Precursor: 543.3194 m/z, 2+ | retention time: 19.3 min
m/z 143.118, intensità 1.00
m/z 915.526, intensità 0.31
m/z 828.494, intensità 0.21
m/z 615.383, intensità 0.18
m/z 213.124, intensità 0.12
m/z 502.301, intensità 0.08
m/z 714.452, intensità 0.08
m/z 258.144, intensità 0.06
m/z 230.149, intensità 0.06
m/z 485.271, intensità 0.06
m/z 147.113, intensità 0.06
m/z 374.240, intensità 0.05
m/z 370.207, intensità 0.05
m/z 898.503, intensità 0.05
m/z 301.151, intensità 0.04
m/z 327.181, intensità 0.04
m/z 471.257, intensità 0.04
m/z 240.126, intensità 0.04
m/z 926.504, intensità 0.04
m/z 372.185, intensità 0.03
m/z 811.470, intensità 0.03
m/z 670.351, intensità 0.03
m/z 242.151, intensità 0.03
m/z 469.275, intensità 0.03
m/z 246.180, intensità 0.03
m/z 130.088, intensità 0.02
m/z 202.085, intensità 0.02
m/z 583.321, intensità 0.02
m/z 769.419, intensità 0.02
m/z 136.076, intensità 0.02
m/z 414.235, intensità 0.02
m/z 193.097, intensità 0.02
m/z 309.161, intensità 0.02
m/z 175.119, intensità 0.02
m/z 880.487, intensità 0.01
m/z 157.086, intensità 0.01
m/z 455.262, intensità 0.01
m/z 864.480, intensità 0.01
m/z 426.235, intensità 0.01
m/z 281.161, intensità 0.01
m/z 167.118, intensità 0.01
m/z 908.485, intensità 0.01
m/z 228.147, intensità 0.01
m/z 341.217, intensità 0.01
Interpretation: (cam)-LSNVLQQVK, 85% or anything else, 15%
Modifications: carbamidomethylation on the N-terminus
Monoisotopic mass: 1084.6241 Da
Mass error: +0.2 ppm
Share of listed intensity explained: 84%
Cleavages seen: 8 of 8
Protein match: Apolipoprotein B-100 (APOB, P04114)
Residues: 2377-2385
Protein's organism: Homo sapiens
Observed mass: 1084.624 Da
Peaks accounted for: 147.113 y1, 246.180 y2, 374.240 y3, 502.301 y4, 615.383 y5, 714.452 y6, 828.494 y7, 915.526 y8, 258.144 b2, 372.185 b3, 471.257 b4, 130.088 y1-NH3, 485.271 y4-NH3, 811.470 y7-NH3, 898.503 y8-NH3, 143.118 a1, 230.149 a2, 242.151 int. LQ, 301.151 int. SNV, 341.217 int. VLQ, 370.207 int. LQQ, 414.235 int. SNVL, 455.262 int. NVLQ, 469.275 int. VLQQ

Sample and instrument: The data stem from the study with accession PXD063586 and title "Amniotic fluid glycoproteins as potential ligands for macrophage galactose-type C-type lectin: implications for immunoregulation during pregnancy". This sample is of Homo sapiens origin. Recorded for this sample: material: amniotic fluid. Enzyme: trypsin. Data acquired on Orbitrap Exploris 480.